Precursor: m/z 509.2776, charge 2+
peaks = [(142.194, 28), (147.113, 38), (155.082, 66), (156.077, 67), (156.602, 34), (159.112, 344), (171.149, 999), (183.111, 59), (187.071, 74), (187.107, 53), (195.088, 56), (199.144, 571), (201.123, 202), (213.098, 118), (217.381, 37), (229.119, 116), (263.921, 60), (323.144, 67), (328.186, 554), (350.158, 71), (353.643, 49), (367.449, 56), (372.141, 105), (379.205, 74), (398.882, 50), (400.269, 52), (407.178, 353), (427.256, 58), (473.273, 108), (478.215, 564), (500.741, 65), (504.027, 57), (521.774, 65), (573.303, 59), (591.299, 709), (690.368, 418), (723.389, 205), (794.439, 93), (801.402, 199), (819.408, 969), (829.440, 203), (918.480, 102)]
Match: VVEVLAGHGH (prob. 99%)
Molecular formula: C45H72N14O13 | Precursor mass error: +0.3 ppm | Intensity explained: 75% | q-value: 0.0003 | Protein match: Fatty acid synthase (FASN, P49327) | Organism: Homo sapiens | Cleavage: one end was not made by the enzyme | Stretches of unproven order: none
Labelled peaks: 156.077 (y1); 213.098 (y2); 350.158 (y3); 407.178 (y4); 478.215 (y5); 591.299 (y6); 690.368 (y7); 819.408 (y8); 918.480 (y9); 199.144 (b2); 328.186 (b3); 427.256 (b4); 195.088 (y2-18); 801.402 (y8-18); 171.149 (a2); 201.123 (int. VE-28); 229.119 (int. VE); 323.144 (int. AGHG)

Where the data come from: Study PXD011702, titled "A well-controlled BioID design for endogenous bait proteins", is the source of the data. Species sampled: Homo sapiens. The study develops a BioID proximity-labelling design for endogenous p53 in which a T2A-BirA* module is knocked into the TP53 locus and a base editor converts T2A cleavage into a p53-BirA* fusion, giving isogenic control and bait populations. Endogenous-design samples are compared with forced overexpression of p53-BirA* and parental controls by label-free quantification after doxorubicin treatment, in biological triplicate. Sample conditions: strain: HCT116; material: cells; treatment: doxorubicin and biotin; dose: doxorubicin 1 µM; biotin 50 µM; time: 24 h; medium: McCoy's 5A with dialyzed FBS; extract: streptavidin enrichment of biotinylated proteins. The peptides come from proteins digested with trypsin. MS/MS acquired on Q Exactive. Where isotope peaks gave a fragment's charge, it was converted to its singly charged m/z.